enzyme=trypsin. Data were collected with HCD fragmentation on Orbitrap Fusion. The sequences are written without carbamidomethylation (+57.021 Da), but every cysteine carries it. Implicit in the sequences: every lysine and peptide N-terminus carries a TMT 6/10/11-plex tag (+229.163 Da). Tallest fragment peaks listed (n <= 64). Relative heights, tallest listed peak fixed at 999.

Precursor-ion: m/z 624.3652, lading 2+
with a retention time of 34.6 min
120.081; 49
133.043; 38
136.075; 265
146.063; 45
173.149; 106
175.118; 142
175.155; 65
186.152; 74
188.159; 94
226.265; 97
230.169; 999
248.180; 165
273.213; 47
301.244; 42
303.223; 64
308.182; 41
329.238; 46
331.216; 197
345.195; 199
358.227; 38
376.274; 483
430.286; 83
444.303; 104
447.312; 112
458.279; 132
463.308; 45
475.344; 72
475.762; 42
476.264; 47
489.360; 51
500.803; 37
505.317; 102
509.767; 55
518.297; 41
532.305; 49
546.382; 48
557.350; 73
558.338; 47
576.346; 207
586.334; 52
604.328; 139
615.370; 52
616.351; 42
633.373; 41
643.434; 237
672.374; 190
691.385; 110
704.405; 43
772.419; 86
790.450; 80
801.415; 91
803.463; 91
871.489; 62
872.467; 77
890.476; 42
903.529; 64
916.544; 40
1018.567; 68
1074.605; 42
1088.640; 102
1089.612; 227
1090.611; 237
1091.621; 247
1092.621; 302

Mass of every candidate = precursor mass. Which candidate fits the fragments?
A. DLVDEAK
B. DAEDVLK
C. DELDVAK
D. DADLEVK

A fits best. For the b and y ions, the match counts are 12 for A, 5 for B, 7 for C and 5 for D.

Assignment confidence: firm
Explained peaks: 376.274 = y1; 447.312 = y2; 576.346 = y3; 691.385 = y4; 790.450 = y5; 903.529 = y6; 345.195 = b1; 458.279 = b2; 557.350 = b3; 672.374 = b4; 801.415 = b5; 872.467 = b6; 558.338 = y3-H2O; 430.286 = a2; 230.169 = intact tag